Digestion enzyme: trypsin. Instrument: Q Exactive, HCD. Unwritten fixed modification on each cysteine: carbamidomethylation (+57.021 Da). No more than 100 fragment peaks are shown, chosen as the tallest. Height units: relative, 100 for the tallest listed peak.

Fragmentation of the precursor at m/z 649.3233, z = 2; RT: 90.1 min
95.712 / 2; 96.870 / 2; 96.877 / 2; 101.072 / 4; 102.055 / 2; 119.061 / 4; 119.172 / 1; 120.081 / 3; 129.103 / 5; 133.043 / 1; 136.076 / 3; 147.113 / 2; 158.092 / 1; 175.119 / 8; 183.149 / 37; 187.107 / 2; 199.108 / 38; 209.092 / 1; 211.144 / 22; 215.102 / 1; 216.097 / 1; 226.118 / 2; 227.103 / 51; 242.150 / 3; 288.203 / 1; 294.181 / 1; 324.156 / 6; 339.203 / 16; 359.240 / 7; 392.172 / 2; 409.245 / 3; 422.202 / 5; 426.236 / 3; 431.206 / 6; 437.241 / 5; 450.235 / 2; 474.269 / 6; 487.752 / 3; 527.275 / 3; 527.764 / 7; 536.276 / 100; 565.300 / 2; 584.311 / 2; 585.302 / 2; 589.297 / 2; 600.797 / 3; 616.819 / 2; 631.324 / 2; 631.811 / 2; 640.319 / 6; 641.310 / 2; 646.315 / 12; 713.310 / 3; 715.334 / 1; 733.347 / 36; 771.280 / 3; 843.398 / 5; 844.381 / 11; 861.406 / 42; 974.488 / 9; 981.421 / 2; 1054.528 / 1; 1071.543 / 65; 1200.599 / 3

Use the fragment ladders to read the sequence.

The neutral mass is 1296.632 Da for the 2+ precursor at m/z 649.3233.

y-ion series, C-terminus onward, starting at 19.018 (water plus a proton):
y1 175.119: +156.101 = R
y2 288.203: +113.084 = L/I
y3 359.240: +71.037 = A
y4 474.269: +115.029 = D
y5 589.297: +115.028 = D
y6 646.315: +57.018 = G
y7 733.347: +87.032 = S
y8 861.406: +128.059 = Q
y9 974.488: +113.082 = L/I
y10 1071.543: +97.055 = P
y11 1200.599: +129.056 = E
MH+ minus the last y ion: 97.04 = P

b ladder as read from the N-terminus, with a proton (1.007) as the base:
b2 227.103: +226.096 = perhaps E + P (order unknown)
b3 324.156: +97.053 = P
b4 437.241: +113.085 = L/I
b5 565.300: +128.059 = Q

The matching peptide is PEPIQSGDDALR; 1296.631 Da is its calculated mass. Caveat: nothing in these steps tells L from I.

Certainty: almost certain, 99%
Fragment annotation:
- imm(Q), 101.072
- imm(E), 102.055
- y1-17, 158.092
- y1, 175.119
- int PI-28, 183.149
- a2, 199.108
- b2-18, 209.092
- int PI, 211.144
- int QS, 216.097
- b2, 227.103
- int IQ, 242.150
- y2, 288.203
- b3, 324.156
- int PIQ, 339.203
- y3, 359.240
- a4, 409.245
- y8-18^2+, 422.202
- int PIQS, 426.236
- y8^2+, 431.206
- b4, 437.241
- y4, 474.269
- y9^2+, 487.752
- y10-18^2+, 527.275
- y10-17^2+, 527.764
- y10^2+, 536.276
- b5, 565.300
- y5, 589.297
- y11^2+, 600.797
- precursor-18^2+, 640.319
- y6, 646.315
- y7-18, 715.334
- y7, 733.347
- y8-18, 843.398
- y8-17, 844.381
- y8, 861.406
- y9, 974.488
- y10-17, 1054.528
- y10, 1071.543
- y11, 1200.599